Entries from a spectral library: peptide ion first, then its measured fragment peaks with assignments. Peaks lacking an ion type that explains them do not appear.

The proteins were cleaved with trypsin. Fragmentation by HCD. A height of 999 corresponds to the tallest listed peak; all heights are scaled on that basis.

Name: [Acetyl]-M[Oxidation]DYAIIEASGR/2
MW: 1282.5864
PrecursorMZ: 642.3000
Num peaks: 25
136.076 739 imm. Y
158.092 70 y1-17
175.119 272 y1
207.113 103 int(YA-28)
215.140 169 int(IE-28)
232.141 85 y2
235.109 78 int(YA)
241.082 211 b2-64
243.135 90 int(IE)
277.086 128 a2
287.071 76 b2-18
302.148 58 y3-17
305.081 880 b2
319.172 108 y3
390.210 293 y4
440.148 306 a3
450.133 76 b3-18
468.145 616 b3
519.254 420 y5
539.180 358 b4
632.338 999 y6
652.261 56 b5
745.422 852 y7
816.459 870 y8
979.518 282 y9
P(correct): 0.99

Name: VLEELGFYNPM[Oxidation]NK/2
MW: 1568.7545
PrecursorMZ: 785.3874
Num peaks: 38
120.081 425 imm. F
129.102 277 y1-18
136.076 249 imm. Y
143.118 216 int(LG-28)
147.113 116 y1
171.113 164 int(LG)
185.165 923 a2
213.160 733 b2
215.139 165 int(LE-28)
241.081 95 int(EE-18)
243.134 305 int(LE)
245.098 114 int(PM[Oxidation])
259.093 323 int(EE)
261.156 156 y2
342.202 239 b3
354.167 128 int(LEE-18)
359.139 82 int(NPM[Oxidation])
372.177 369 int(LEE)
441.246 399 y4-64
471.246 216 b4
485.260 94 int(LEEL)
488.218 131 y4-17
505.244 999 y4
555.293 118 y5-64
602.255 70 y5-17
619.289 241 y5
718.357 126 y6-64
782.350 289 y6
865.417 70 y7-64
922.441 424 y8-64
929.420 165 y7
986.440 574 y8
1035.530 147 y9-64
1099.521 185 y9
1164.564 72 y10-64
1228.567 109 y10
1293.616 118 y11-64
1357.618 106 y11
P(correct): 0.98

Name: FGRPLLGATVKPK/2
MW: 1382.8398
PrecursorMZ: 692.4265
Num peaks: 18
120.081 89 imm. F
129.102 999 y1-18
130.086 101 y1-17
147.113 292 y1
226.155 213 y2-18
244.165 906 y2
361.197 93 b3
372.260 89 y3
448.260 40 b9-18^2
619.375 82 b12^2
812.477 58 b8
895.518 61 b9-18
896.506 47 b9-17
913.523 150 b9
984.597 277 a10
1012.592 300 b10
1023.652 52 y10
1140.688 765 b11
P(correct): 0.99

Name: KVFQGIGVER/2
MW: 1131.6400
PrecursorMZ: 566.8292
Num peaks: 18
120.081 464 imm. F
158.092 169 y1-17
175.119 999 y1
200.177 121 a2
210.160 142 b2-18
211.143 138 b2-17
228.134 366 int(GIG)
228.170 186 b2
375.238 191 b3
460.252 292 y4
471.255 155 b9-17^2
557.820 99 precursor-18^2
558.309 551 precursor-17^2
573.335 103 y5
630.357 808 y6
741.387 208 y7-17
758.413 615 y7
1004.550 895 y9
P(correct): 0.99